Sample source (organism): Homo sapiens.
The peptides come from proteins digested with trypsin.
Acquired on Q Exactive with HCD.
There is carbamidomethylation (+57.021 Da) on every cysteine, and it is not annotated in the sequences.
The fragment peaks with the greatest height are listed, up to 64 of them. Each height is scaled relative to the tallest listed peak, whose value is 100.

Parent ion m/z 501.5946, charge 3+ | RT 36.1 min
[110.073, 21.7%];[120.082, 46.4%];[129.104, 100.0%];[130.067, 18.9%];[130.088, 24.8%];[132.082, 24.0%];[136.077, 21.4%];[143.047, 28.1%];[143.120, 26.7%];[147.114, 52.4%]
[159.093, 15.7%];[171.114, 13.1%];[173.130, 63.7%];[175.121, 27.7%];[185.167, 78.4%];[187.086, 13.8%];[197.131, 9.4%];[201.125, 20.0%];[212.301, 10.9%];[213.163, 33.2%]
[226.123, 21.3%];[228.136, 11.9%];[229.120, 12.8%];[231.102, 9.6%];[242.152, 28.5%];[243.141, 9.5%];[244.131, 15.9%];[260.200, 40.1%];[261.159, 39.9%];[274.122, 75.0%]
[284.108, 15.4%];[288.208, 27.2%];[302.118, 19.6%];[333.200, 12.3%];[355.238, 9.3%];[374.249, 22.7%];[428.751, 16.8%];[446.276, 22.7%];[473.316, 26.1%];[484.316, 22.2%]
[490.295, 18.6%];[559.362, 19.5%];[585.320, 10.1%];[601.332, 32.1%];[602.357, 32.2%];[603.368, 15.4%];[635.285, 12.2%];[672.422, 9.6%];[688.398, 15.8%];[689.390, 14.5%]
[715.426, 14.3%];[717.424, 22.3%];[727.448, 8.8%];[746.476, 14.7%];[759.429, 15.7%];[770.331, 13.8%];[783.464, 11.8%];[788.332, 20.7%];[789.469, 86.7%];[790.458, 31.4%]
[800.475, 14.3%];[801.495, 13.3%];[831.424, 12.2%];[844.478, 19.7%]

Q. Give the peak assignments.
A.
147.114,y1 +K
261.159,y2 +N
374.249,y3 +L
473.316,y4 +V
602.357,y5 +E
844.478,y7 +EI
601.332,y10++ +NDK
302.118,b2 +DW
788.332,b6
129.104,y1-H2O
130.088,y1-NH3
244.131,y2-NH3
284.108,b2-H2O
274.122,a2
159.093,Imm-W

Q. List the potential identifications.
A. DWNDKEIEVLNK
Confidence: confident
Next best: nothing close

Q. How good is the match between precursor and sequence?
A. The theoretical value, m/z 501.5877, yields a relative error of +13.8 ppm.